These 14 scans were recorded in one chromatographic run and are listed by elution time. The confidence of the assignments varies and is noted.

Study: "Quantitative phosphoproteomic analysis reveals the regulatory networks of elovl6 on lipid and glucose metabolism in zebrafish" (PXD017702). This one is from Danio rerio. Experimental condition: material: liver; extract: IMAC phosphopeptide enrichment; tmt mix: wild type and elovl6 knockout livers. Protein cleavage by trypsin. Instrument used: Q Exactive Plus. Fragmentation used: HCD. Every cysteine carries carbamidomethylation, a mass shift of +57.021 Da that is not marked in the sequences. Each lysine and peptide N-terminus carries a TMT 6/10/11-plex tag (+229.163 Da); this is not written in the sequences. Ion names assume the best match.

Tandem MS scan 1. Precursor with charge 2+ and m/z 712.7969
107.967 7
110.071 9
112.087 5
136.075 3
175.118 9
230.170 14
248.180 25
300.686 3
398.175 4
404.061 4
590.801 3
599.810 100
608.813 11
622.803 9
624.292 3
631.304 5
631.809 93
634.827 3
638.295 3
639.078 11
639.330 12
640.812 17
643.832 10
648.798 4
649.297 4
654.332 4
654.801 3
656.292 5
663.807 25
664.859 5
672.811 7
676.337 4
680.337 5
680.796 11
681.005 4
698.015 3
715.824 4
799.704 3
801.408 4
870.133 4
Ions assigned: none
ID: unassigned

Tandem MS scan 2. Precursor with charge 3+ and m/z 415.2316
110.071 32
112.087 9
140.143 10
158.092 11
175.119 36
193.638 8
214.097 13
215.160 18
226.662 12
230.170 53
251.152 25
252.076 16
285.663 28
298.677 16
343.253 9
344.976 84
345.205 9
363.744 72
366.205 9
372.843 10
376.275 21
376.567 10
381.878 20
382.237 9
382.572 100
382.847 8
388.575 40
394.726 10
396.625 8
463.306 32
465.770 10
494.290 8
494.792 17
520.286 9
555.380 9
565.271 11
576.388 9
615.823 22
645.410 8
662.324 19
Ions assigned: none
ID: unidentified

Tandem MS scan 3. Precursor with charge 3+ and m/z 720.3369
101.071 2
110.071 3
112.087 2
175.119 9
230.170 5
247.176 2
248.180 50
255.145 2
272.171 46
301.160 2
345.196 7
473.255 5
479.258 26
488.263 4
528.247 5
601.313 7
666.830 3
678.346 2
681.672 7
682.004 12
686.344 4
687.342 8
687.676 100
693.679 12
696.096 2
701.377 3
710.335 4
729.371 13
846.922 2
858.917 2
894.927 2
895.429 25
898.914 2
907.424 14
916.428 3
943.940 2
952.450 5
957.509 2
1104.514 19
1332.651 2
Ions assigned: none
ID: no reliable match

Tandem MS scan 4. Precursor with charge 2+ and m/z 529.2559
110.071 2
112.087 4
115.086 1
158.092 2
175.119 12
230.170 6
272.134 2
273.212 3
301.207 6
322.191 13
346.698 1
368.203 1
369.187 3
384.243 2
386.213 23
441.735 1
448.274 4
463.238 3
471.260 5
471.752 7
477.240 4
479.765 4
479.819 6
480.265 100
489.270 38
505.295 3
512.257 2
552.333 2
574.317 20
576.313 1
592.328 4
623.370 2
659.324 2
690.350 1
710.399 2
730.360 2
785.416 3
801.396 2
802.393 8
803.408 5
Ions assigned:
y1	175.119
y3	386.213
b1	301.207
b2	448.274
b3	505.295
y1-17	158.092
y2-17	272.134
y3-18	368.203
y3-17	369.187
y5-98	512.257
y6-98	659.324
b4-98	574.317
b6-98	785.416
a1	273.212
precursor-98(2+)	480.265
imm. R-17	112.087
whole tag	230.170
ID: AFGS(ph)PNR
Confidence: 0.75

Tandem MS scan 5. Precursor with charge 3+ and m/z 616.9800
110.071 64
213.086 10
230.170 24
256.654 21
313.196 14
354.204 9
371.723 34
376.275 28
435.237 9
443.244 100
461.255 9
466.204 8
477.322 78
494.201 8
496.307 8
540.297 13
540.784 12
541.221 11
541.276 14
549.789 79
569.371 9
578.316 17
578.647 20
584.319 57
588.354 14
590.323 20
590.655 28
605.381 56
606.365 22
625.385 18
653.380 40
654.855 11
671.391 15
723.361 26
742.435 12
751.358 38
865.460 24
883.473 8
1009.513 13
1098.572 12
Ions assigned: none
ID: no peptide assigned

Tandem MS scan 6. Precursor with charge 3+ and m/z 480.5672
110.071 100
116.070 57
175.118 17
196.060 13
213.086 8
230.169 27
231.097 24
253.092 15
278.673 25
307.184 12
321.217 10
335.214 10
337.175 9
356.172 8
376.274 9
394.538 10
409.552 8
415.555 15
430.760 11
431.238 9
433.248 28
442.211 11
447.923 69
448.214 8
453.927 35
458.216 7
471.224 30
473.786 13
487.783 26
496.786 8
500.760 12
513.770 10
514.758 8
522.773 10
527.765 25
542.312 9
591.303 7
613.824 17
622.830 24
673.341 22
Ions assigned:
y1	116.070
y2	231.097
b4(2+)	356.172
y2-18	213.086
b4-98(2+)	307.184
b6-98(2+)	431.238
b6-18(2+)	471.224
b7-98(2+)	487.783
b7-18(2+)	527.765
b9-98(2+)	613.824
internal-HD	253.092
imm. H	110.071
whole tag	230.169
ID: TGRS(ph)FTIHDP
Confidence: 0.40
Competing matches: T(ph)GRSFTIHDP (confidence 0.35)
Positional isomers that this scan does not fully resolve.

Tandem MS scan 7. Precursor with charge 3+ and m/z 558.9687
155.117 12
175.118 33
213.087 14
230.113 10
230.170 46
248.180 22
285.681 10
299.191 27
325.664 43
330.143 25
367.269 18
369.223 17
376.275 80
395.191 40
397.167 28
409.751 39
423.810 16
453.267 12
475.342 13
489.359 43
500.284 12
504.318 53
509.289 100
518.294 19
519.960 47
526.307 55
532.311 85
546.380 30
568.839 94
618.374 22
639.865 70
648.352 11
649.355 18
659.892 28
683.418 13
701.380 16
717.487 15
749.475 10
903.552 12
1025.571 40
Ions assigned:
y1	175.118
y7	683.418
y11	1025.571
y13(2+)	639.865
b1	397.167
b3(2+)	325.664
precursor-98(3+)	526.307
whole tag	230.170
ID: S(ph)PRPSSAPLGIAGR
Confidence: 0.30

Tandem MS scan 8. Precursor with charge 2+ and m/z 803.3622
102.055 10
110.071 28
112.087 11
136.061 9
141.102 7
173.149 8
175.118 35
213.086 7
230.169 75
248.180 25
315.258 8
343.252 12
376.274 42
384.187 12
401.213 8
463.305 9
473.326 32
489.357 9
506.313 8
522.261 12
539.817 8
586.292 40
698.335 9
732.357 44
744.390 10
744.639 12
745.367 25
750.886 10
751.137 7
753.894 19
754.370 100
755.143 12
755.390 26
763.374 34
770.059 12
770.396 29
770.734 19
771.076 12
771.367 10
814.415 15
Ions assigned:
y1	175.118
y3	401.213
y5	586.292
b1	343.252
b2	506.313
y3-17	384.187
a1	315.258
precursor-98(2+)	754.370
imm. E	102.055
imm. R-17	112.087
whole tag	230.169
ID: LYTS(ph)MDGQPER
Confidence: 0.30
Competing matches: LYT(ph)SMDGQPER (confidence 0.20)
Positional isomers that this scan does not fully resolve.

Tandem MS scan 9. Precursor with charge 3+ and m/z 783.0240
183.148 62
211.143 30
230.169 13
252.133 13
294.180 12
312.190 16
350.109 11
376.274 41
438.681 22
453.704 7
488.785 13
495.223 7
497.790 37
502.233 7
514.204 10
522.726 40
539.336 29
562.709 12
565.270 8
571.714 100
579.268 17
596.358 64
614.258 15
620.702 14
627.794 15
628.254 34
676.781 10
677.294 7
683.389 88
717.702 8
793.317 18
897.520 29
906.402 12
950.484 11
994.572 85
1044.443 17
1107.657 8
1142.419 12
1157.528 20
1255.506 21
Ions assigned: none
ID: unknown

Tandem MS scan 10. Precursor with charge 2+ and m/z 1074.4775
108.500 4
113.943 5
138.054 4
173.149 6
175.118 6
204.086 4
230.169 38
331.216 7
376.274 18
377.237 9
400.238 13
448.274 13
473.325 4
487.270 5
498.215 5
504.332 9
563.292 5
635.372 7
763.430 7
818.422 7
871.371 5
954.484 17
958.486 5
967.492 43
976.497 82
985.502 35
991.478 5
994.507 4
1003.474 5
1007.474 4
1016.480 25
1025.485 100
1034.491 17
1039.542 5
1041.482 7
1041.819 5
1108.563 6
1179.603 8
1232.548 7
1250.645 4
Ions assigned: none
ID: none found

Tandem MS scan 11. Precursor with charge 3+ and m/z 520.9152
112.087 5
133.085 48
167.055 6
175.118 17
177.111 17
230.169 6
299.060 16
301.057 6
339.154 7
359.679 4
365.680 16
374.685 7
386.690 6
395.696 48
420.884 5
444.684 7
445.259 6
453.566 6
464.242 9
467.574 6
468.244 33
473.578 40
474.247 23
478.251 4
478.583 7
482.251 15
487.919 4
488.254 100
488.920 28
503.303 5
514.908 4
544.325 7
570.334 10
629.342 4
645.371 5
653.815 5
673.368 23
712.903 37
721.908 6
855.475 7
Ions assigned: none
ID: unidentified

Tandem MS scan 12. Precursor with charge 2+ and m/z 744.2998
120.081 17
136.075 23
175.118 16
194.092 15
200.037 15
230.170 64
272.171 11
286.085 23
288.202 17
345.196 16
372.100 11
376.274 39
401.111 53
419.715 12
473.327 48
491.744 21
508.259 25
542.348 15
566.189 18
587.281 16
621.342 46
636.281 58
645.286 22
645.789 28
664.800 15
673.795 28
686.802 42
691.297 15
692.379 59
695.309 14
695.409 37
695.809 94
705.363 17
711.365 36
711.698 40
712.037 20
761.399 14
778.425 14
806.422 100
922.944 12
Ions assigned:
b1	345.196
b2	508.259
b3	621.342
b4	692.379
b5	806.422
a5	778.425
precursor-98(2+)	695.309
imm. F	120.081
imm. Y	136.075
whole tag	230.170
ID: DYLANSS(ph)M(ox)DF
Confidence: 0.25
Competing matches: DYLANS(ph)SM(ox)DF (confidence 0.10)
Positional isomers that this scan does not fully resolve.

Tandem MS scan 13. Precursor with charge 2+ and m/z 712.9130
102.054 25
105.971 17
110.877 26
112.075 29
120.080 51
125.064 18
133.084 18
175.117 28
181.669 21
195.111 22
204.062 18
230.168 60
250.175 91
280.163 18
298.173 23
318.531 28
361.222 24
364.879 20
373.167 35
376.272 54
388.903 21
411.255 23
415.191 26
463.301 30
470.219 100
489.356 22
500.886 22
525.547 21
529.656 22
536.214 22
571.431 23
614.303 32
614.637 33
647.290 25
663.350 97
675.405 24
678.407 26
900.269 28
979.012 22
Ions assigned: none
ID: unassigned

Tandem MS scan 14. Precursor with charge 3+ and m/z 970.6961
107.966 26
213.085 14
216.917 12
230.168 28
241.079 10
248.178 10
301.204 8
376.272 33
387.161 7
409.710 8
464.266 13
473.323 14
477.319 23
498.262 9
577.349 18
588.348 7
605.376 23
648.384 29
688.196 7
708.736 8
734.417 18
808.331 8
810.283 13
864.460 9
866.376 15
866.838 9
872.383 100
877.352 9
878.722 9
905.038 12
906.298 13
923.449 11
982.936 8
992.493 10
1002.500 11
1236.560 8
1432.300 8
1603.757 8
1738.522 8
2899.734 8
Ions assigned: none
ID: unknown